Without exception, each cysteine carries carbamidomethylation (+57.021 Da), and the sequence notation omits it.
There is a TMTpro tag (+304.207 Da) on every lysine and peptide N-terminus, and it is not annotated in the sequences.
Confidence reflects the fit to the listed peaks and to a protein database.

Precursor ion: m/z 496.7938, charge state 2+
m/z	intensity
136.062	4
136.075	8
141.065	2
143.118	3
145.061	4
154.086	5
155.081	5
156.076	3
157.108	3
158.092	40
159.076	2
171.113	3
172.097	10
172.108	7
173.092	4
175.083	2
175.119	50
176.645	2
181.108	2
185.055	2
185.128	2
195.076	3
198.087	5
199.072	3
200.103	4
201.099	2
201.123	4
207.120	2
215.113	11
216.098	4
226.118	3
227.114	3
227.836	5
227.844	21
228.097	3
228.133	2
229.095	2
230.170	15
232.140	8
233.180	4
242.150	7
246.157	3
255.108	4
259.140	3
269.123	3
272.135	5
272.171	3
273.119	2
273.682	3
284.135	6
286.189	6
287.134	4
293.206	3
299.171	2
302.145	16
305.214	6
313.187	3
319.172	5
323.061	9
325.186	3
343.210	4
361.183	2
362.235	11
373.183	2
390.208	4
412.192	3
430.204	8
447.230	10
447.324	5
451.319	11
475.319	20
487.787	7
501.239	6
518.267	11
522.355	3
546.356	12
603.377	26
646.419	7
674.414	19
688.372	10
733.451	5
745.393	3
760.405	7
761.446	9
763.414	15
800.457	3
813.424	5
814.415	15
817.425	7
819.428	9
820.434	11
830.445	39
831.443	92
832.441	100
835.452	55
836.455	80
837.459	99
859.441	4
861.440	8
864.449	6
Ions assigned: y1-H2O 157.108 | y1-NH3 158.092 | y1 175.119 | int GAS-H2O 198.087 | int AGA 200.103 | y2-NH3 215.113 | int GAS 216.098 | y2 232.140 | int LAG 242.150 | int GASG 273.119 | int AGAS 287.134 | y3-NH3 302.145 | tag ion 305.214 | int LAGA 313.187 | y3 319.172 | b1 362.235 | y4-NH3 373.183 | y4 390.208 | y5-NH3 430.204 | y5 447.230 | a2 447.324 | b2 475.319 | parent-H2O++ 487.787 | y6-NH3 501.239 | y6 518.267 | b3 546.356 | b4 603.377 | a5 646.419 | b5 674.414 | a6 733.451 | b6 761.446 | b7-H2O 800.457
Possible identities:
- GLAGASGR, high
Formula: C35[13C]7H74N12[15N]2O13 | Theoretical neutral mass: 991.5735 Da | Bonds covered: 7 of 7 | Organism: Homo sapiens | Measured neutral mass: 991.573 Da | Order taken from the database: none

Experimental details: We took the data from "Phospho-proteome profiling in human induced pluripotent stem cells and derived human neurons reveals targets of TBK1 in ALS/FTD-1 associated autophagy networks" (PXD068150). This sample is of Homo sapiens origin. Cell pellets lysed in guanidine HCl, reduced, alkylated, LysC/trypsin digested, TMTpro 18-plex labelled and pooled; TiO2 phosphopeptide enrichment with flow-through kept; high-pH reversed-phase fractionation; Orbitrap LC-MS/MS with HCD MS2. Digested with trypsin. Fragmented using HCD.